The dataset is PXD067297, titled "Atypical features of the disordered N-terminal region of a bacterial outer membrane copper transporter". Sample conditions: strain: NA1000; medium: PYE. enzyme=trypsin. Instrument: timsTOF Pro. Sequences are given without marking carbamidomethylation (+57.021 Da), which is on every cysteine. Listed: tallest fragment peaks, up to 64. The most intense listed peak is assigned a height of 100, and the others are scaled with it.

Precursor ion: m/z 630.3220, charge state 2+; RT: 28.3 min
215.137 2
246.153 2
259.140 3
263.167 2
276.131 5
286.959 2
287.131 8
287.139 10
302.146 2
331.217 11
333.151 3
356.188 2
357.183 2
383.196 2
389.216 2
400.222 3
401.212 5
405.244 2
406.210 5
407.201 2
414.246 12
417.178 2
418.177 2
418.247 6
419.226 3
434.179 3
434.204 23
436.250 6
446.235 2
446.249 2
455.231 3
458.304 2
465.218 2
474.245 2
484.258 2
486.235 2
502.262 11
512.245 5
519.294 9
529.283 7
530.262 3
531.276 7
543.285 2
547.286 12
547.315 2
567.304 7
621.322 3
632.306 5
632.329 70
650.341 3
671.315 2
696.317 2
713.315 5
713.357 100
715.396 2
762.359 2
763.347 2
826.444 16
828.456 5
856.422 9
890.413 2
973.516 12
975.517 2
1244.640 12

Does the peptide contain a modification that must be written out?
No.

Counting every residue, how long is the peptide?
Length: 12 residues.

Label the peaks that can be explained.
246.15 y2, 414.25 y4, 529.28 y5, 713.36 y7, 357.18 y7++, 826.44 y8, 973.52 y9, 287.13 b3, 434.20 b4, 547.29 b5, 512.25 y5-NH3, 417.18 b4-NH3, 530.26 b5-NH3, 259.14 a3, 406.21 a4, 519.29 a5, 621.32 parent-H2O++, 389.22 internal QFL

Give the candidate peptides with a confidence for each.
TGQFLPSDPAAR
Probability correct: 99%

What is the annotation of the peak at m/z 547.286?
The peak at m/z 547.286 is the ion b5, which here means the first 5 residues (TGQFL), charge 1+.